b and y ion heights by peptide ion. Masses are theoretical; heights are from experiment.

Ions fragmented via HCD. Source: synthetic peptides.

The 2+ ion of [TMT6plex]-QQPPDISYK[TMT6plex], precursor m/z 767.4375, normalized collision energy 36
<peaks>
358.229 [64] b(1),
376.276 [25] y(1),
486.287 [92] b(2),
524.797 [21] y(7)²⁺,
539.339 [17] y(2),
583.340 [7] b(3),
626.371 [24] y(3),
739.455 [39] y(4),
795.420 [27] b(5),
854.482 [6] y(5),
908.504 [5] b(6),
951.535 [25] y(6),
995.536 [6] b(7),
1048.588 [100] y(7),
1158.599 [10] b(8),
1176.646 [9] y(8)
</peaks>

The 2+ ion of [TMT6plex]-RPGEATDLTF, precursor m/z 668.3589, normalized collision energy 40
<peaks>
166.086 [10] y(1),
267.134 [8] y(2),
370.716 [2] b(5)²⁺,
386.271 [5] b(1),
421.240 [3] b(6)²⁺,
478.754 [100] b(7)²⁺,
535.296 [5] b(8)²⁺,
585.819 [1] b(9)²⁺,
669.388 [2] b(4),
956.500 [13] b(7)
</peaks>

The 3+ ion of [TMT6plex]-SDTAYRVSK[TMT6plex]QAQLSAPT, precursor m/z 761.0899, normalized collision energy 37
<peaks>
217.118 [100] y(2),
288.155 [6] y(3),
317.202 [4] b(1),
432.229 [23] b(2),
462.243 [5] b(6)²⁺,
533.277 [3] b(3),
604.314 [10] b(4),
630.361 [1] y(10)²⁺,
733.922 [4] b(9)²⁺,
767.377 [3] b(5),
797.951 [7] b(10)²⁺,
833.470 [10] b(11)²⁺,
874.996 [6] y(14)²⁺,
897.499 [31] b(12)²⁺,
923.478 [2] b(6),
925.520 [4] y(15)²⁺,
954.041 [16] b(13)²⁺,
983.034 [3] y(16)²⁺,
997.557 [19] b(14)²⁺,
1033.076 [6] b(15)²⁺,
1109.579 [2] b(8)
</peaks>

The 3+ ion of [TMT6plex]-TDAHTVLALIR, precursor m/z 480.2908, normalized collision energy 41
<peaks>
175.119 [35] y(1),
288.203 [6] y(2),
327.674 [27] b(4)²⁺,
331.218 [4] b(1),
378.198 [20] b(5)²⁺,
401.287 [8] y(3),
427.732 [2] b(6)²⁺,
446.245 [100] b(2),
472.324 [25] y(4),
484.274 [2] b(7)²⁺,
517.282 [87] b(3),
585.408 [40] y(5),
654.341 [7] b(4),
684.477 [22] y(6),
785.524 [21] y(7)
</peaks>